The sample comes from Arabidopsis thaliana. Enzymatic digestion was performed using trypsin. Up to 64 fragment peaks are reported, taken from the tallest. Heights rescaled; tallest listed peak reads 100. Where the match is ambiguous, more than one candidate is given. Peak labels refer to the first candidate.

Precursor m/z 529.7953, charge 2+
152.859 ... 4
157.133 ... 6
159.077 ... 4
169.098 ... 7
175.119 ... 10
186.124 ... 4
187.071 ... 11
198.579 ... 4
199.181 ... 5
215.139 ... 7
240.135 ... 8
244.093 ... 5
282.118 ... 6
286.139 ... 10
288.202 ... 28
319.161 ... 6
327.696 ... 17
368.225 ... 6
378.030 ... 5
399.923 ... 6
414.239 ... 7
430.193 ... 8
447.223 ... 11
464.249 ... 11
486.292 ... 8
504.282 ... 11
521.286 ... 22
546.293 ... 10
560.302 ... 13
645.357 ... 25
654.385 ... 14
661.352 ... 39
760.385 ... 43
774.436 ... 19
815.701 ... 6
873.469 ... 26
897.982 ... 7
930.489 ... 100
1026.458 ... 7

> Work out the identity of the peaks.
{"y8": 930.49, "y6": 760.39, "y2": 288.20, "y7": 873.47, "y5": 645.36, "prec-17^2": 521.29, "internal GID": 286.14, "y4": 546.29, "y1": 175.12, "b4": 414.24, "b2-17": 169.10, "b2": 186.12}

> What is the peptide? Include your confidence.
KGIDVEEIR
Reliability: 0.99

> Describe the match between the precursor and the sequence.
We calculate m/z 529.7957, so the error is -0.7 ppm.

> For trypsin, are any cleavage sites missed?
The sequence shows 1: after K1.

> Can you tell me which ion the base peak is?
You are looking at y8 at m/z 930.489, which corresponds to the last 8 residues (GIDVEEIR), charge 1+.

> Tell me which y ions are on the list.
y1, y2, y4, y5, y6, y7 and y8.